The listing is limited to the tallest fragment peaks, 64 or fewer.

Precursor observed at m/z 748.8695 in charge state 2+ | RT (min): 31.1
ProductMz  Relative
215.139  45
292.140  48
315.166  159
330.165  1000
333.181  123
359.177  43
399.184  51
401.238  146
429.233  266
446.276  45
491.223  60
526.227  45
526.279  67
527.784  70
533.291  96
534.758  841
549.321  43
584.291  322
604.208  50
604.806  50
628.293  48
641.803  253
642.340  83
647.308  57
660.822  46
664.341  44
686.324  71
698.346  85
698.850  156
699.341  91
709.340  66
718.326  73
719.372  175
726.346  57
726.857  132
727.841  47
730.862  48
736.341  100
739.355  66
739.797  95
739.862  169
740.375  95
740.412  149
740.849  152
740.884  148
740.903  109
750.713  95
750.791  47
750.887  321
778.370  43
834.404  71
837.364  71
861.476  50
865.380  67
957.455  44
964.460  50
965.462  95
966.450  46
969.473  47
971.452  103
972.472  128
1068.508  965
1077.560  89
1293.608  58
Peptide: TLDVPHDWSIEGK
How sure: confident, 99%
PTMs: none | Formula: C67H101N17O22 | Theoretical neutral mass: 1495.7307 Da | Precursor mass error: -4.2 ppm | Intensity explained: 61% | Cleavages seen: 10 of 12 | Measured neutral mass: 1495.724 Da | Stretches of unproven order: S9-I10, G12-K13
Identified fragments: b3+ (330.17), y9+ (1068.51), y9++ (534.76), y10++ (584.29), b4+ (429.23), y11++ (641.80), y6+ (719.37), prec-H2O++ (739.86), y3-H2O+ (315.17), a4+ (401.24), y3+ (333.18), y8+ (971.45), int. PHDWSI (736.34), y5+ (533.29), y12++ (698.35), y7+ (834.40), b5+ (526.28), b11+ (1293.61), b11++ (647.31), b8+ (964.46), b2+ (215.14), b7+ (778.37)

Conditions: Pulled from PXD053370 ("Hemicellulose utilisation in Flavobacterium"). This one is from Flavobacterium sp. F52. Sample conditions: strain: DSM2064 (UW101); material: whole cells; medium: minimal A medium with xyloglucan. The proteins were cleaved with trypsin. The mass spectrometer used for acquisition was Orbitrap Fusion.